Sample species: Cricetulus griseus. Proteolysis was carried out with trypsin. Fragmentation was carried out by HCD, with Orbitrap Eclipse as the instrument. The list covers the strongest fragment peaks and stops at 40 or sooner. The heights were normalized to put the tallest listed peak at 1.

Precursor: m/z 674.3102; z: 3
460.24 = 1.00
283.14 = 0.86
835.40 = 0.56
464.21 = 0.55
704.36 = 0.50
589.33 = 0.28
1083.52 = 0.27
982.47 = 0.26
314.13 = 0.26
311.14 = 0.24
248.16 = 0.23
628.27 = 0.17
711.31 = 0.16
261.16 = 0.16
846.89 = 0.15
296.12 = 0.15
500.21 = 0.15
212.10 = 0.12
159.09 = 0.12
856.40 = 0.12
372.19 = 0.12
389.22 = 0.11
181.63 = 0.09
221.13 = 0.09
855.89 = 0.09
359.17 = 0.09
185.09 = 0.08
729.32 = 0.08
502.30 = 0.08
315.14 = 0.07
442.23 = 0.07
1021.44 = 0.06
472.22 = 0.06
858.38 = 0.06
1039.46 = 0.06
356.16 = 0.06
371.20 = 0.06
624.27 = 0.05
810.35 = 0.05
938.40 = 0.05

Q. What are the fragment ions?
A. 159.09 -> Imm-W | 185.09 -> int(PS) | 261.16 -> y2 | 283.14 -> a2 | 296.12 -> int(PSE-H2O) | 311.14 -> b2 | 314.13 -> int(PSE) | 315.14 -> int(WQ) | 371.20 -> y3-H2O | 372.19 -> y3-NH3 | 389.22 -> y3 | 500.21 -> int(PSEW) | 502.30 -> y4 | 589.33 -> y5 | 624.27 -> b5 | 628.27 -> int(PSEWQ) | 704.36 -> y6 | 729.32 -> int(PSEWQT) | 810.35 -> b6 | 835.40 -> y7 | 846.89 -> y14-H2O^2+ | 855.89 -> y14^2+ | 856.40 -> y14^2+ isotope | 938.40 -> b7 | 982.47 -> y8 | 1021.44 -> b8-H2O | 1039.46 -> b8 | 1083.52 -> y9

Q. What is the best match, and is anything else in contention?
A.
- FYPSEWQTFMDSLQNK [near certain]

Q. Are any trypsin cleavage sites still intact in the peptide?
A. None were missed.

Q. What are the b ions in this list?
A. b2, b5, b6, b7 and b8.

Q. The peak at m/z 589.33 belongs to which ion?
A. The peak at m/z 589.33 is y5: the last 5 residues (SLQNK), charge 1+.

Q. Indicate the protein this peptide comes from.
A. Nucleolar protein 16 (Nop16, G3H196), residues 158 to 173.